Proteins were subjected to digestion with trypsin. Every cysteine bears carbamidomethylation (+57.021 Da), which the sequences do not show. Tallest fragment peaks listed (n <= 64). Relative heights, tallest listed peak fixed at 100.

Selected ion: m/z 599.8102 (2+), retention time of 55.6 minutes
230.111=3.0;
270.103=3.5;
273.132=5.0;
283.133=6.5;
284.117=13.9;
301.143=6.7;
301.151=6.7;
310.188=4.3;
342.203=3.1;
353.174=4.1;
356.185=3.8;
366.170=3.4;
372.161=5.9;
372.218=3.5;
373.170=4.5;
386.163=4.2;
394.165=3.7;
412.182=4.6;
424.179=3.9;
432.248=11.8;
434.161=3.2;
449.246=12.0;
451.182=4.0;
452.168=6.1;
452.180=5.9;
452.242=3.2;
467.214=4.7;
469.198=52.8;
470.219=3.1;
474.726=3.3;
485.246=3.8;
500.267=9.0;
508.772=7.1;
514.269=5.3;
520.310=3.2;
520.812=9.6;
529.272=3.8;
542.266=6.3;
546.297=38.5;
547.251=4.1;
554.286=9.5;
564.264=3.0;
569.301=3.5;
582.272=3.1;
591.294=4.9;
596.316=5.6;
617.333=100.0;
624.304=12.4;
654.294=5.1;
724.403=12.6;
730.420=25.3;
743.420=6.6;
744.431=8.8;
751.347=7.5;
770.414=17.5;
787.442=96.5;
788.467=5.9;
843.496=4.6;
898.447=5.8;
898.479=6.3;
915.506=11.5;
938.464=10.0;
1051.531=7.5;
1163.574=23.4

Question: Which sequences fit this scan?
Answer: [-17.0265]-QATQGLANWVK
Chance of being right: 0.99

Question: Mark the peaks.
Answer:
y3 +WVK: 432.248
y4 +N: 546.297
y5 +A: 617.333
y6 +L: 730.420
y7 +G: 787.442
y8 +Q: 915.506
y9++ +T: 508.772
b3 +[-17.0265]-QAT: 284.117
b4 +Q: 412.182
b5 +G: 469.198
b6 +L: 582.272
y4-NH3: 529.272
y7-NH3: 770.414
y8-NH3: 898.479
y9-NH3++: 500.267
b4-H2O: 394.165
b5-H2O: 451.182
b5-NH3: 452.180
b6-H2O: 564.264
a6: 554.286
p-NH3++: 591.294
internal TQ: 230.111
internal ANW: 372.161
internal LANW: 485.246

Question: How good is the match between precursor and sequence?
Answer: The computed m/z is 599.8144; the error is therefore -7.0 ppm.